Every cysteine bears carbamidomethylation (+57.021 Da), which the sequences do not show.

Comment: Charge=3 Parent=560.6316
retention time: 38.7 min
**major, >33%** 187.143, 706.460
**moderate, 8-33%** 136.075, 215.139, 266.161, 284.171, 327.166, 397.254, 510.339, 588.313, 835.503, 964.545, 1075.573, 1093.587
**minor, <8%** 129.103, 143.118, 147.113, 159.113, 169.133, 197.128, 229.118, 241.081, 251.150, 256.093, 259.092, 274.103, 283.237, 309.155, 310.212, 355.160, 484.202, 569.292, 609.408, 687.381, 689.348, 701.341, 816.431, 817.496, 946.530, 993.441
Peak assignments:
147.11: y1 +K
284.17: y2 +H
397.25: y3 +I
510.34: y4 +I
609.41: y5 +V
706.46: y6 +P
835.50: y7 +E
964.55: y8 +E
1093.59: y9 +E
215.14: b2 +TI
129.10: y1-H2O
266.16: y2-H2O
817.50: y7-H2O
946.53: y8-H2O
1075.57: y9-H2O
588.31: y10-NH3^2+
197.13: b2-H2O
569.29: b6-H2O
187.14: a2
229.12: VE internal
241.08: EE-H2O internal
251.15: IH internal
256.09: EGS-H2O internal
259.09: EE internal
274.10: EGS internal
310.21: PVI internal
Top hit: TIEGSVEEEPVIIHK
Conf.: high
Modified residues: none; Precursor error: -2.9 ppm; Intensity explained: 84%; Bonds covered: 10 of 14; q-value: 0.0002; Source protein: PPM-type phosphatase domain-containing protein (SMACR_12795, A0A8S8ZX56); Species: Sordaria macrospora; Neutral mass: 1678.873 Da; Specificity: one end was not made by the enzyme; Order not shown by the fragments: T1-I2, E3-V6

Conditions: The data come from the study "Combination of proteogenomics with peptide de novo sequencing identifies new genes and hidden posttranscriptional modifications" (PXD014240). Species sampled: Sordaria macrospora. Sample details: strain: R19027 (wild type); genotype: wild type; genome: PRJNA391581; material: mycelium; time: 7 days; medium: BMM liquid medium; method: trypsin digestion, pH 8. Protease: trypsin.